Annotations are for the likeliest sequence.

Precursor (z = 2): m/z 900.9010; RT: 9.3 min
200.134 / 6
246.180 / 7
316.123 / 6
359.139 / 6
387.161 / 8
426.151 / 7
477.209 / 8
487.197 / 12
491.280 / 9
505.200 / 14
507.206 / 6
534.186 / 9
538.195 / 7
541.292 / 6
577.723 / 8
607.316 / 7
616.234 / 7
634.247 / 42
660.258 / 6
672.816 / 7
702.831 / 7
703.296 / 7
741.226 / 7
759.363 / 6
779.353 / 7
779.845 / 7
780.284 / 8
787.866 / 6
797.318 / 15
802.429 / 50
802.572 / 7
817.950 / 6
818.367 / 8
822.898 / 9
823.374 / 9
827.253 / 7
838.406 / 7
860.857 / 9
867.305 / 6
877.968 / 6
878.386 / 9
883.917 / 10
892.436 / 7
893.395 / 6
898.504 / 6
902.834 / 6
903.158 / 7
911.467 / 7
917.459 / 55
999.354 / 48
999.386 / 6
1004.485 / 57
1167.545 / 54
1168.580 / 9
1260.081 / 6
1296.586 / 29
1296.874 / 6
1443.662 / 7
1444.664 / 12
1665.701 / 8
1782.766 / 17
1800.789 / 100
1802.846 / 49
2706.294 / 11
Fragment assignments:
491.280  y5
802.429  y8
917.459  y9
1004.485  y10
1167.545  y11
1296.586  y12
1443.662  y13
779.353  y14(2+)
505.200  b4
634.247  b5
797.318  b6
999.354  b8
487.197  b4-18
616.234  b5-18
780.284  b6-17
867.305  b7-17
477.209  a4
1800.789  precursor
Peptide candidates:
* [Carbamidomethyl]-ADNFEYSDPVDGSISK [0.60]
* AD[Carbamidomethyl]NFEYSDPVDGSISK [0.10]
These differ only in where the modification sits.

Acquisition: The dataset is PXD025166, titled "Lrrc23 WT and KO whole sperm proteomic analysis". Sample from Mus musculus. The sample: material: sperm; genotype: wild type; extract: urea lysate, trypsin digest. Digestion enzyme: trypsin. Tandem mass spectra were obtained on timsTOF Pro.